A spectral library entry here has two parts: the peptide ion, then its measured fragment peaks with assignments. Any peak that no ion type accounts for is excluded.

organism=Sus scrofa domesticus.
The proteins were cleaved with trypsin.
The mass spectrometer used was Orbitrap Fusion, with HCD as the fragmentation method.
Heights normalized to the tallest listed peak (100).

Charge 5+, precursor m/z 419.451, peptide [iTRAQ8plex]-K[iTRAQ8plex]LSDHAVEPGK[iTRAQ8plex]
-----
110.072; 13 immonium H
369.255; 20 b1 2+
397.240; 25 b5 3+
425.798; 7 b2 2+
451.314; 15 y1
460.308; 3 b3-H2O 2+
469.314; 7 b3 2+
508.335; 10 y2
517.820; 3 b4-H2O 2+
526.827; 100 b4 2+
586.350; 2 b5-H2O 2+
595.356; 13 b5 2+
630.876; 3 b6 2+
-----
Confidence in the match: 0.99

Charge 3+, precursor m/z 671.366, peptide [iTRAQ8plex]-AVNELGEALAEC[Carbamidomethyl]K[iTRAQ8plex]
-----
133.043; 7 immonium C(cam)
157.134; 10 internal-AL-CO
173.092; 7 internal-EA-CO
185.129; 11 internal-AL
187.072; 30 internal-GE
201.087; 12 internal-EA
258.109; 12 internal-GEA
300.156; 6 internal-ELG
306.176; 9 y2 2+
348.250; 3 a1
376.245; 45 b1
447.318; 5 a2
451.313; 52 y1
475.313; 44 b2
589.357; 34 b3
611.345; 46 y2
690.405; 10 a4
718.399; 100 b4
722.377; 11 y3-H2O
740.387; 30 y3
803.490; 4 a5
811.424; 43 y4
831.484; 44 b5
888.504; 37 b6
924.509; 13 y5
989.555; 5 a7
995.552; 5 y6
1017.547; 45 b7
1088.585; 43 b8
1201.672; 4 b9
-----
Confidence in the match: 0.99

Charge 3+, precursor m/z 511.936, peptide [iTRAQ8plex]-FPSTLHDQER
-----
158.093; 17 y1-NH3
175.119; 100 y1
253.096; 19 internal-HD
342.657; 43 y5 2+
415.193; 9 y3-NH3
424.282; 36 a1
432.221; 66 y3
547.247; 66 y4
618.352; 19 b3-H2O
636.363; 11 b3
684.306; 68 y5
719.407; 24 b4-H2O
797.390; 22 y6
898.439; 13 y7
985.467; 15 y8
1082.524; 10 y9
-----
Confidence in the match: 0.99

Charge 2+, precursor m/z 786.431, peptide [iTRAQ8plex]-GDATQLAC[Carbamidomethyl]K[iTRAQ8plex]
-----
305.207; 41 cleaved tag
362.229; 47 b1
451.313; 60 y1
477.256; 100 b2
548.292; 36 b3
611.343; 29 y2
631.334; 18 b4-H2O
649.341; 28 b4
682.383; 29 y3
749.402; 15 a5
759.386; 12 b5-H2O
777.400; 82 b5
777.919; 13 p-NH3 2+
795.465; 15 y4
862.490; 10 a6
890.485; 46 b6
961.521; 30 b7
1024.564; 10 y6
1095.603; 13 y7
1121.550; 18 b8
-----
Confidence in the match: 0.99

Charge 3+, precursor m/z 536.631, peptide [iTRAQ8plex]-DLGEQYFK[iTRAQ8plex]
-----
136.076; 95 immonium Y
159.077; 5 internal-GE-CO
187.072; 19 internal-GE
240.099; 7 internal-EQ-H2O
258.109; 3 internal-EQ
299.695; 5 y2 2+
420.236; 100 b1
451.314; 87 y1
505.326; 9 a2
533.320; 35 b2
590.342; 59 b3
598.384; 46 y2
691.390; 14 a4
719.385; 44 b4
761.448; 12 y3
819.449; 9 a5
847.444; 37 b5
982.511; 3 a6
1010.509; 3 b6
-----
Confidence in the match: 0.99